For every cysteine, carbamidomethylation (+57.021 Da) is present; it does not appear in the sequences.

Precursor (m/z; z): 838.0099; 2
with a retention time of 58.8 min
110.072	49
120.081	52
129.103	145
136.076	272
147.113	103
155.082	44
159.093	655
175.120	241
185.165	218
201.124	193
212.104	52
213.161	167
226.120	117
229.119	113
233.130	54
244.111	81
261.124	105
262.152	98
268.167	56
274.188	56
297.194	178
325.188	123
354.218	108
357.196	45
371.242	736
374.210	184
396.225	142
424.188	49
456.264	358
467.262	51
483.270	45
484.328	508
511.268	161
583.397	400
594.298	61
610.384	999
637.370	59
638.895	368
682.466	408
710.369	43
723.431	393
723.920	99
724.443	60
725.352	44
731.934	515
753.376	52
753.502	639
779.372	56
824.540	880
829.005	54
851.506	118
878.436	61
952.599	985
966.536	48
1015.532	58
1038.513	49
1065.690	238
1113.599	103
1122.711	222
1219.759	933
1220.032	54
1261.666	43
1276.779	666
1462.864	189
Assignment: LVWGPGLQAAVVLPVR
Confidence in the match: very strong
Mods: none
Molecular formula: C80H131N21O18
Matched intensity: 77%
From protein: Protein O-glucosyltransferase 3 (POGLUT3, Q7Z4H8)
Residues: 33-48
Observed mass: 1674.005 Da
Ions assigned:
110.072	49 "unassigned"
120.081	52 "unassigned"
129.103	145 "unassigned"
136.076	272 "unassigned"
147.113	103 "unassigned"
155.082	44 "int(GP)"
159.093	655 "Imm-W"
175.120	241 "y1"
185.165	218 "a2"
201.124	193 "unassigned"
212.104	52 "int(GPG)"
213.161	167 "b2"
226.120	117 "unassigned"
229.119	113 "unassigned"
233.130	54 "unassigned"
244.111	81 "int(WG)"
261.124	105 "unassigned"
262.152	98 "unassigned"
268.167	56 "int(PGL)"
274.188	56 "y2"
297.194	178 "unassigned"
325.188	123 "int(GPGL)"
354.218	108 "y3-NH3"
357.196	45 "unassigned"
371.242	736 "y3"
374.210	184 "unassigned"
396.225	142 "int(PGLQ)"
424.188	49 "unassigned"
456.264	358 "b4"
467.262	51 "int(PGLQA)"
483.270	45 "unassigned"
484.328	508 "y4"
511.268	161 "unassigned"
583.397	400 "y5"
594.298	61 "unassigned"
610.384	999 "y12++"
637.370	59 "unassigned"
638.895	368 "y13++"
682.466	408 "y6"
710.369	43 "unassigned"
723.431	393 "unassigned"
723.920	99 "unassigned"
724.443	60 "unassigned"
725.352	44 "unassigned"
731.934	515 "y14++"
753.376	52 "unassigned"
753.502	639 "y7"
779.372	56 "unassigned"
824.540	880 "y8"
829.005	54 "prec-H2O++"
851.506	118 "unassigned"
878.436	61 "unassigned"
952.599	985 "y9"
966.536	48 "unassigned"
1015.532	58 "unassigned"
1038.513	49 "unassigned"
1065.690	238 "y10"
1113.599	103 "unassigned"
1122.711	222 "y11"
1219.759	933 "y12"
1220.032	54 "unassigned"
1261.666	43 "unassigned"
1276.779	666 "y13"
1462.864	189 "y14"

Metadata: Species sampled: Homo sapiens. These are HCD spectra.